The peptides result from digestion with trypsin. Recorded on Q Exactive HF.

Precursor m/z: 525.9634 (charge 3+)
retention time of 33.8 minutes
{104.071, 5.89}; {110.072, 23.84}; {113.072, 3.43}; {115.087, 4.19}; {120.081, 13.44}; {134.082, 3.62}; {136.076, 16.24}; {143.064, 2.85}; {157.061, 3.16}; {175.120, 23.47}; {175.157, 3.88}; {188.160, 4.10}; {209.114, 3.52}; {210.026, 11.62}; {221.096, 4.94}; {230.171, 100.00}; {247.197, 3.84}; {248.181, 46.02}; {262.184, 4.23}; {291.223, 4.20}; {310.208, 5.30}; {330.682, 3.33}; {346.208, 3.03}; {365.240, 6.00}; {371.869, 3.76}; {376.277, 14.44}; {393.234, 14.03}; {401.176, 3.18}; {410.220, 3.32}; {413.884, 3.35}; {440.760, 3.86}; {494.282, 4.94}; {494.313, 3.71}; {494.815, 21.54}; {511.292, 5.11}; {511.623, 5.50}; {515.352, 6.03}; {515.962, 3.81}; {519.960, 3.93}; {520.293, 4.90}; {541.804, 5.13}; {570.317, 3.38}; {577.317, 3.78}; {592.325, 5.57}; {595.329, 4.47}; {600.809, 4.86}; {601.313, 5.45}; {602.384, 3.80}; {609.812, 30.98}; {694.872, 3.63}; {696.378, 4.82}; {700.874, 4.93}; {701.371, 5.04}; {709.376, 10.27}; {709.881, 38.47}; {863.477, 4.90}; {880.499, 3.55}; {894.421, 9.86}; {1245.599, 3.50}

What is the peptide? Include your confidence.
(tmt)-YTTTSSSSRK(tmt)
How sure: confident

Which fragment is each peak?
230.171 = tag ion, 136.076 = immonium Y, 376.277 = y1, 393.234 = b1, 515.352 = y2-NH3, 365.240 = a1, 592.325 = y9^2+, 601.313 = b9^2+ iso1, 310.208 = y3^2+, 541.804 = y8^2+, 494.282 = b2, 520.293 = precursor-NH3^3+, 863.477 = y6-NH3, 600.809 = b9^2+, 696.378 = b4, 595.329 = b3, 519.960 = precursor-H2O^3+, 440.760 = y6^2+, 602.384 = y3-NH3, 577.317 = b3-H2O, 880.499 = y6

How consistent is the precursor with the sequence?
The m/z should be 525.9629 in theory, so the error is +0.9 ppm.